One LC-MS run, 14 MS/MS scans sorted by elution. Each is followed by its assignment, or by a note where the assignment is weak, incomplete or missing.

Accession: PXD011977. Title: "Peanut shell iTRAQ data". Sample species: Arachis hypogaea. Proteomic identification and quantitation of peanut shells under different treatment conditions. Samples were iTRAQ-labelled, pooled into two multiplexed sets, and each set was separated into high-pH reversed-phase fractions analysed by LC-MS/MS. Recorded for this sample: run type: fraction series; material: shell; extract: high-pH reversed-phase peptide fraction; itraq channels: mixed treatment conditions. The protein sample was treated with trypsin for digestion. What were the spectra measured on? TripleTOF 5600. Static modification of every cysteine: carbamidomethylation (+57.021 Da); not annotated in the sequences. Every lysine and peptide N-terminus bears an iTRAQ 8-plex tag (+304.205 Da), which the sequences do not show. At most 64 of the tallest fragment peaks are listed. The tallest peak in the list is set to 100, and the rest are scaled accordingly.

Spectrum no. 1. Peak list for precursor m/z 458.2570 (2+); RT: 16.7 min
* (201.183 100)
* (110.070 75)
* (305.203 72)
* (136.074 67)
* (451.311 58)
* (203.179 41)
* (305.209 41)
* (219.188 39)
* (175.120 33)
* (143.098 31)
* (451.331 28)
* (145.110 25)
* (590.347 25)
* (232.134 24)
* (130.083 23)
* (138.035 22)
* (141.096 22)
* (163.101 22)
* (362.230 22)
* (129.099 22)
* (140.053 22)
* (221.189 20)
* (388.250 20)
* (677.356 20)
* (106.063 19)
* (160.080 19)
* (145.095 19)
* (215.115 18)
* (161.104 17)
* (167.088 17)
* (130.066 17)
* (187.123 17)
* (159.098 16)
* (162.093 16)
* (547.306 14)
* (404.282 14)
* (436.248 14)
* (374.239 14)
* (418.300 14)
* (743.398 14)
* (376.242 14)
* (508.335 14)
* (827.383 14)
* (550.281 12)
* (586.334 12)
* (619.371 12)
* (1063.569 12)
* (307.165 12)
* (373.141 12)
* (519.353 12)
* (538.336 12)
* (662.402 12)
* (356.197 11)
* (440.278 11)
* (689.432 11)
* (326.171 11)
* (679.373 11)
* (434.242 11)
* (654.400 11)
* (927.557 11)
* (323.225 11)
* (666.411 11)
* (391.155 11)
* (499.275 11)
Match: no confident match

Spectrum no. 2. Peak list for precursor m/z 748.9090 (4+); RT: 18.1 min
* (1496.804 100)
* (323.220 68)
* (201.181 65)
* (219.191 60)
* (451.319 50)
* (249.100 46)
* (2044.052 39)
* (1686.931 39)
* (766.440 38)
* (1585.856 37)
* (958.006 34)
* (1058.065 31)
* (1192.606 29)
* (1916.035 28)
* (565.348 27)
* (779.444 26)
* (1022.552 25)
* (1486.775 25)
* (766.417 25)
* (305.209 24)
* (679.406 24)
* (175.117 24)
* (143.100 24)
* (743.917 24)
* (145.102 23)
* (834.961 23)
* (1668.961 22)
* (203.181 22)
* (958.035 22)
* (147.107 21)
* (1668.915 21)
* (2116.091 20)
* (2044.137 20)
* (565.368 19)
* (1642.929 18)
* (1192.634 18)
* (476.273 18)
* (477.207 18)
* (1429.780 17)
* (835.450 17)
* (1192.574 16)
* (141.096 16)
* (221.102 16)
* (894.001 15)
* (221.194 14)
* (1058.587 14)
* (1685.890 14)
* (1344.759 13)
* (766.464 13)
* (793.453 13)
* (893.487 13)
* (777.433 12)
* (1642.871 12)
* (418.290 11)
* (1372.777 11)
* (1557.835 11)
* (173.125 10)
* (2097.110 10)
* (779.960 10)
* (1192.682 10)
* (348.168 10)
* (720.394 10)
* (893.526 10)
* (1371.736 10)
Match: LKM(+15.99)QFSQWIEQASEPNK
Probability: 45%
Explained peaks: 451.319 y1 | 565.368 y2 | 418.290 b1 | 894.001 b9++ | 1916.035 b10 | 2044.137 b11 | 1022.552 b11++ | 1058.065 b12++ | 2097.110 b12-H2O | 1496.804 precursor++ | 305.209 cleaved tag

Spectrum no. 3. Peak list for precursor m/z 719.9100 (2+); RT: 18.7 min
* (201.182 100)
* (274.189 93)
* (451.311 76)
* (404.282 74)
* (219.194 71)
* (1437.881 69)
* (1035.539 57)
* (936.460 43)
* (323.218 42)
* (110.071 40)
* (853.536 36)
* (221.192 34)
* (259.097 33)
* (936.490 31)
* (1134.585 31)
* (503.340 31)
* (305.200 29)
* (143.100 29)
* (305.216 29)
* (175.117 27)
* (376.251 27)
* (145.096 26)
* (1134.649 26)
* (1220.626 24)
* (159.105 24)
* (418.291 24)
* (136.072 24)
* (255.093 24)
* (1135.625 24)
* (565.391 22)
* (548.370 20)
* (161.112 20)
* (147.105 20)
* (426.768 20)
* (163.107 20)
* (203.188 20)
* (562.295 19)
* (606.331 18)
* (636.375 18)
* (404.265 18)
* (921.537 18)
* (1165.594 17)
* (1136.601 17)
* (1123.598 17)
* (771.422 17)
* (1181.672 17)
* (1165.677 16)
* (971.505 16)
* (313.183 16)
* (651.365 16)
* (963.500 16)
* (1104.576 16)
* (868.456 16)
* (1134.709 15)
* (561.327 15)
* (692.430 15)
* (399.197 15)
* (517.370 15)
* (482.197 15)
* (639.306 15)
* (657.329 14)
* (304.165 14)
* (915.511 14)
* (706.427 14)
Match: VVPTVYSDVR
Probability: 55%
Explained peaks: 175.117 y1 | 274.189 y2 | 639.306 y5 | 936.490 y8 | 1035.539 y9 | 404.282 b1 | 503.340 b2

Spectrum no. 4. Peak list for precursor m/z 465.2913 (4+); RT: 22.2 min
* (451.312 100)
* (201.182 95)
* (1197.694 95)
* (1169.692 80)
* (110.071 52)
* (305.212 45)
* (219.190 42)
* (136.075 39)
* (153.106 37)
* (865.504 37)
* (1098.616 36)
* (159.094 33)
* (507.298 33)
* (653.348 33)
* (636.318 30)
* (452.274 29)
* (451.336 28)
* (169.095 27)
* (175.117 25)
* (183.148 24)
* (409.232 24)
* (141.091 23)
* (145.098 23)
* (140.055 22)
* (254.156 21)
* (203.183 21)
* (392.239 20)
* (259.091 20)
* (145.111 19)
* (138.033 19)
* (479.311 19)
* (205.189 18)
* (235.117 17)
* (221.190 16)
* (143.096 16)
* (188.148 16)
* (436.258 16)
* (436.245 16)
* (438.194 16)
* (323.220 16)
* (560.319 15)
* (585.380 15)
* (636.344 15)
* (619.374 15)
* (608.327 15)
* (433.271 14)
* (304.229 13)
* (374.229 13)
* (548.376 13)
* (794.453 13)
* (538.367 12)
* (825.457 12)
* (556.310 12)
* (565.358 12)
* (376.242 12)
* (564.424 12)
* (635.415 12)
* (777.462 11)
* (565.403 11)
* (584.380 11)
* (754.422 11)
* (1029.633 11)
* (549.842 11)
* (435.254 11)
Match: SWLPRPGVPIK
Probability: 50%
Explained peaks: 451.312 y1 | 584.380 y8++ | 392.239 b1 | 1098.616 b7 | 1197.694 b8 | 560.319 b2-H2O | 1169.692 a8 | 159.094 immonium W

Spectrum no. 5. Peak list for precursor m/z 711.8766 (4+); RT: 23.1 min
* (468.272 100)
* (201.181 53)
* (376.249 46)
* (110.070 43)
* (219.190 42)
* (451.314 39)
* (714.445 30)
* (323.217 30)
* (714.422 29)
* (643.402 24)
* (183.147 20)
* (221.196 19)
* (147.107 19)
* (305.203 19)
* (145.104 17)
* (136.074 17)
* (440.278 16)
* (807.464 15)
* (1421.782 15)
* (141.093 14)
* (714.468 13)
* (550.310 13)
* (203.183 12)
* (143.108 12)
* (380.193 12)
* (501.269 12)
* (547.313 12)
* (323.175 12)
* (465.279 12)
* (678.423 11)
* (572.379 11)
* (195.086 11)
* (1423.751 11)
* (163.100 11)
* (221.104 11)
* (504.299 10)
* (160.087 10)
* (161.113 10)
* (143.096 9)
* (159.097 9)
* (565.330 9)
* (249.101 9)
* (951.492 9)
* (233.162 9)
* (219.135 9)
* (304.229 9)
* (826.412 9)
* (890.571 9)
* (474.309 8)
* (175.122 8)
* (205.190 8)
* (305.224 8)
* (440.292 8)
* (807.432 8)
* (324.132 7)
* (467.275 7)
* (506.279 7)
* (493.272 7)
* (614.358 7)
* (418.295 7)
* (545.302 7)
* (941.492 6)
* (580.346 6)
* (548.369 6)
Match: unassigned

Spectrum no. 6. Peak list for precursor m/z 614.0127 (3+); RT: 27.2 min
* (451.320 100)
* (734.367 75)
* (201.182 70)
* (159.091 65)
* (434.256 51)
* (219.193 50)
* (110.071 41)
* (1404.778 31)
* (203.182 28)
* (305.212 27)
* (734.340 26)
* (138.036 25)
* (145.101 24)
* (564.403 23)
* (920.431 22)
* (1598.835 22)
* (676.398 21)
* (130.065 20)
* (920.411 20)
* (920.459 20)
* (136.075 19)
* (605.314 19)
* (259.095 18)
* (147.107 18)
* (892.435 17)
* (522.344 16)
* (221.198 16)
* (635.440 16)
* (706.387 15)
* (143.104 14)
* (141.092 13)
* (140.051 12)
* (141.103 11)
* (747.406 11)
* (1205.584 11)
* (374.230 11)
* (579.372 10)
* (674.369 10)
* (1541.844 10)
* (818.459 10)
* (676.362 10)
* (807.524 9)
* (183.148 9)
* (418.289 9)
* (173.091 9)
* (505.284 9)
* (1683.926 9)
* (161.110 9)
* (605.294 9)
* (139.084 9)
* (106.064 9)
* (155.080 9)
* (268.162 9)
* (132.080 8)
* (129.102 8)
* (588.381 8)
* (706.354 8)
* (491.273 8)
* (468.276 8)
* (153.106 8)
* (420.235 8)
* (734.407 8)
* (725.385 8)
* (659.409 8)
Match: EGNEWIATALK
Probability: 95%
Error: -10.3 ppm
Explained peaks: 451.320 y1 | 564.403 y2 | 635.440 y3 | 807.524 y5 | 434.256 b1 | 491.273 b2 | 605.314 b3 | 734.367 b4 | 920.431 b5 | 159.091 immonium W | 305.212 cleaved tag

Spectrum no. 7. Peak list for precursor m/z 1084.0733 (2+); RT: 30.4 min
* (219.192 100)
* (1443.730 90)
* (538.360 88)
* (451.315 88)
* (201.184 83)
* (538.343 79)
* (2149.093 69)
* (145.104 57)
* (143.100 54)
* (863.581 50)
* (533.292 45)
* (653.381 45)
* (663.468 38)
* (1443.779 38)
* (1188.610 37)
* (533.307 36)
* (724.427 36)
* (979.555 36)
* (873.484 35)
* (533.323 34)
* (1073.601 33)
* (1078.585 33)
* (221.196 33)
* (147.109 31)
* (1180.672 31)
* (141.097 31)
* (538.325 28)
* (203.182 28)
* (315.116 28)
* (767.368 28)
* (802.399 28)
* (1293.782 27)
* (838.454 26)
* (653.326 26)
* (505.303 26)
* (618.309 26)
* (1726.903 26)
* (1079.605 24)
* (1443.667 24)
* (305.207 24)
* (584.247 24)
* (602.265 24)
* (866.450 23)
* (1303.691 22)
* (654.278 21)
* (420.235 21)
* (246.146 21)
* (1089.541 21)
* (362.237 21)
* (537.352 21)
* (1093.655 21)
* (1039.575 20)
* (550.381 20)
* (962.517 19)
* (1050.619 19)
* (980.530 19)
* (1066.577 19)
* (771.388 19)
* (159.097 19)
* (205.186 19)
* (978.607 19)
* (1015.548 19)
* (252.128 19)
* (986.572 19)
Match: no reliable match

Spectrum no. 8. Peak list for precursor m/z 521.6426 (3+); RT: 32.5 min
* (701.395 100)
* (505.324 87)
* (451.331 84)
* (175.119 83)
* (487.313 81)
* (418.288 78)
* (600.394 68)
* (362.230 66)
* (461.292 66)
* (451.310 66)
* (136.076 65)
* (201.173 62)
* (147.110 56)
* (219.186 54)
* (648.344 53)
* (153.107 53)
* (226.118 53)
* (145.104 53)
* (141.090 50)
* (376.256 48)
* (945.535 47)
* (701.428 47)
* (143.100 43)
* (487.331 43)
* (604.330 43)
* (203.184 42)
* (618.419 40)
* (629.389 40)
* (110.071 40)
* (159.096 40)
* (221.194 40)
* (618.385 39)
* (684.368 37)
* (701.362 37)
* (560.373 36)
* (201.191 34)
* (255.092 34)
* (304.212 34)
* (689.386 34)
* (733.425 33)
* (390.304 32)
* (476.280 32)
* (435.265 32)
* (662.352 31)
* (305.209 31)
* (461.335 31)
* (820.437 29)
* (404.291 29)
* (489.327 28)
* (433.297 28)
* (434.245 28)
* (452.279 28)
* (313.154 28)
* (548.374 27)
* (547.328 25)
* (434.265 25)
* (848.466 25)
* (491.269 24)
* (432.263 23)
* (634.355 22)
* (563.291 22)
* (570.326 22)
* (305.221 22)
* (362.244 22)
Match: ISLPFPQSTLR
Probability: 95%
Error: -4.8 ppm
Explained peaks: 175.119 y1 | 476.280 y4 | 604.330 y5 | 701.395 y6 | 848.466 y7 | 505.324 b2 | 618.419 b3 | 684.368 y6-NH3 | 487.313 b2-H2O | 600.394 b3-H2O | 390.304 a1

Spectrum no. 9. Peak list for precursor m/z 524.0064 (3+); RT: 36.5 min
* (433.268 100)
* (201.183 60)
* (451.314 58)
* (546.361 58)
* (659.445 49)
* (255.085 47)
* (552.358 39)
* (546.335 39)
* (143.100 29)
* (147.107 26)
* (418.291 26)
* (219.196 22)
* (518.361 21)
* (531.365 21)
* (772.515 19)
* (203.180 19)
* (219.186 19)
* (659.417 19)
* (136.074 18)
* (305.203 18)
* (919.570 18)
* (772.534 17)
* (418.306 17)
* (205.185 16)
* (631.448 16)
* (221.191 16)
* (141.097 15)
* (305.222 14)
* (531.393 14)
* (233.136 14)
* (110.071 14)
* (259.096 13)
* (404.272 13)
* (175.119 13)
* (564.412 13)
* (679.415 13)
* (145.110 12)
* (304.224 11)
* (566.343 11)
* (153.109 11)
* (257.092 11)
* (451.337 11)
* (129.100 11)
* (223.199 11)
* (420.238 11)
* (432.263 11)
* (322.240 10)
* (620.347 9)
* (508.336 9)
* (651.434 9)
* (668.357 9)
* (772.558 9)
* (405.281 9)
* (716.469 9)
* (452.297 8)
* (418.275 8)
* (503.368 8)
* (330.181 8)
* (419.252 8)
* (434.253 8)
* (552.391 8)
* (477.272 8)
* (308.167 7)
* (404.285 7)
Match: QLLLFVTK
Probability: 95%
Error: -9.0 ppm
Explained peaks: 451.314 y1 | 552.358 y2 | 651.434 y3 | 433.268 b1 | 546.361 b2 | 659.445 b3 | 772.515 b4 | 919.570 b5 | 405.281 a1 | 518.361 a2 | 631.448 a3

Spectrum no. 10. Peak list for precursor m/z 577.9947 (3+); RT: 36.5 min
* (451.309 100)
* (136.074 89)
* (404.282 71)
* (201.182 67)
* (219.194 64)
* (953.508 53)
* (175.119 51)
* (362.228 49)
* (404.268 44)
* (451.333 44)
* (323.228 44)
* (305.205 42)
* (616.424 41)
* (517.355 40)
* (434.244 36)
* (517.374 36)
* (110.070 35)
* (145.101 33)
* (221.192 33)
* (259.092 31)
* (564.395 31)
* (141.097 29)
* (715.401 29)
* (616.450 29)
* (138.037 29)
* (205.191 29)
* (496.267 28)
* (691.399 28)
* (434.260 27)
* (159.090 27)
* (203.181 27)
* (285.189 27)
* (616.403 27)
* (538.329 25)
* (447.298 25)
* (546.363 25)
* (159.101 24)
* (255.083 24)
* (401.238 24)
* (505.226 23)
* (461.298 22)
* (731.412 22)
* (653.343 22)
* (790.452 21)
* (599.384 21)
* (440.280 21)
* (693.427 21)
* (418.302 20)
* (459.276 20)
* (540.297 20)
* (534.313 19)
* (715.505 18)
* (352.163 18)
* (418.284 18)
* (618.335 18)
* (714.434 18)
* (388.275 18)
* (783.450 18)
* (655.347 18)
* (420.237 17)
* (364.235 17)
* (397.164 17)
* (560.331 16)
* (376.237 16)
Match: unassigned

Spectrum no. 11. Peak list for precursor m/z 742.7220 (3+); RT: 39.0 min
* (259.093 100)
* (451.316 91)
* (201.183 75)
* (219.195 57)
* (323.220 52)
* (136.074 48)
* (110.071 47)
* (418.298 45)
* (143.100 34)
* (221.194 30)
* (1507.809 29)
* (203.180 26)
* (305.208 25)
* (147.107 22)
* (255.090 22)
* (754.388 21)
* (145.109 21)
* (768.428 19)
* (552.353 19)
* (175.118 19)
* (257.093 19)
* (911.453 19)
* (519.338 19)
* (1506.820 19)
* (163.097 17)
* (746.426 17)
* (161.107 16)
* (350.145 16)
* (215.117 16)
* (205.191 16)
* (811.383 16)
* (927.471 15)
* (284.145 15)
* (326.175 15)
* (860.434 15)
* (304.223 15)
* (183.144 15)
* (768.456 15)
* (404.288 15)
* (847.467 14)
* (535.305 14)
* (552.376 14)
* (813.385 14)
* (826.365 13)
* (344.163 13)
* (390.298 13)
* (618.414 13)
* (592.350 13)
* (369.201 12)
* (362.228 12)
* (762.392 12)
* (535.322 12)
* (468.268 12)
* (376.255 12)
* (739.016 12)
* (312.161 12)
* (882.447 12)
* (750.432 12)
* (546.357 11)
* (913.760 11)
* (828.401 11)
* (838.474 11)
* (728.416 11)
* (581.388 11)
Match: unassigned

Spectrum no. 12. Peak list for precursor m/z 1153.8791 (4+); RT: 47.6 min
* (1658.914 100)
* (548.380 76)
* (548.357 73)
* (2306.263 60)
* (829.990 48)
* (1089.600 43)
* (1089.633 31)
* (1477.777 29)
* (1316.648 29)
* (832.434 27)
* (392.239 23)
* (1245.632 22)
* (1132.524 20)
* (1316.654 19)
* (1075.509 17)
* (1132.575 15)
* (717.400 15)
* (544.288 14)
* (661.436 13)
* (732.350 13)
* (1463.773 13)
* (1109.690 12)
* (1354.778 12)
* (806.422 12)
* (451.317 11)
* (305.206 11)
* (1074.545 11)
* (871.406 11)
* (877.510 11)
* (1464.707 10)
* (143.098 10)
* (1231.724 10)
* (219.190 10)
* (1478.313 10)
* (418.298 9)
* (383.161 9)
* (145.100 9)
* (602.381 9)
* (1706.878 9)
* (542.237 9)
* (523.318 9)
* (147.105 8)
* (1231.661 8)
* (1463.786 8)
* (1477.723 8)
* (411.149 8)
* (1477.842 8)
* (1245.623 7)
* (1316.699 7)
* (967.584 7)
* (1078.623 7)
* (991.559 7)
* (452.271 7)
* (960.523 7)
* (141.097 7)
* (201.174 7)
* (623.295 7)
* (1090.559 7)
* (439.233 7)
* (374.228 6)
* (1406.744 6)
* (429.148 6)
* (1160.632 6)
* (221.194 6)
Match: unassigned

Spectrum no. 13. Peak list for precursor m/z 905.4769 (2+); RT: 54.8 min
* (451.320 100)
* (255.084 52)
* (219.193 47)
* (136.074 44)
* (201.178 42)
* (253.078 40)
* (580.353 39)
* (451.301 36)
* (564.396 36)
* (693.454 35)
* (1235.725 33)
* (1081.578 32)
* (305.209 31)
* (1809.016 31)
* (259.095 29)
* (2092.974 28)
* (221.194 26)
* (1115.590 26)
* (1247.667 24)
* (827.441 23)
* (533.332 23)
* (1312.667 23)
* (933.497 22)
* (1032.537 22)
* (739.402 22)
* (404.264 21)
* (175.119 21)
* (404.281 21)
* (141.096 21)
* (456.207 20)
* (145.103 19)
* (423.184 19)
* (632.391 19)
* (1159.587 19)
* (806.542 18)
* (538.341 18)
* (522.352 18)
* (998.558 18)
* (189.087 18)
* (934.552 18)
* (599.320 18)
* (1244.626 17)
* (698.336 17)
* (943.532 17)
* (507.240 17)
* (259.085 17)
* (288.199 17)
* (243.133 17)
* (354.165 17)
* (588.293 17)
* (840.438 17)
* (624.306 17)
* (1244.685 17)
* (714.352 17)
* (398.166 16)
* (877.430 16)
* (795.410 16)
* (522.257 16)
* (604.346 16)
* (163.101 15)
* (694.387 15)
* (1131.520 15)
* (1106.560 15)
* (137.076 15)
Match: no confident match

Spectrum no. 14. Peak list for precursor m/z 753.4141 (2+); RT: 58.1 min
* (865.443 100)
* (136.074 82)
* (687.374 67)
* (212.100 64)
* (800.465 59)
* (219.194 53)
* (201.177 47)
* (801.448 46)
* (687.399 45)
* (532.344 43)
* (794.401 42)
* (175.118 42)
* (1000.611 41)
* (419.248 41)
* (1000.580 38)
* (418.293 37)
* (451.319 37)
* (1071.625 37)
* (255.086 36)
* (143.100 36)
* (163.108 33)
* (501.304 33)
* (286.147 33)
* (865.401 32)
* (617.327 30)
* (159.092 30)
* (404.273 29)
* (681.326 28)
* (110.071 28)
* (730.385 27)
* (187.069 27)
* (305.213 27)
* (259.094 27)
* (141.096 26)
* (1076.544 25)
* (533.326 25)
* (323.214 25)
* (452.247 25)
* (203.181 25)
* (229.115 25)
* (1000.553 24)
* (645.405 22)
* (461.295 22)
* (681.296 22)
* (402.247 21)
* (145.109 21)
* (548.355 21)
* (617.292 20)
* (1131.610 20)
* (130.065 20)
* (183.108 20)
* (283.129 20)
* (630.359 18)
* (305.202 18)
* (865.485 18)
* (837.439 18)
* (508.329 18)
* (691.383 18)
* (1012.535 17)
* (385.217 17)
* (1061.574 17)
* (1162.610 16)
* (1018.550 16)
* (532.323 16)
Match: not identified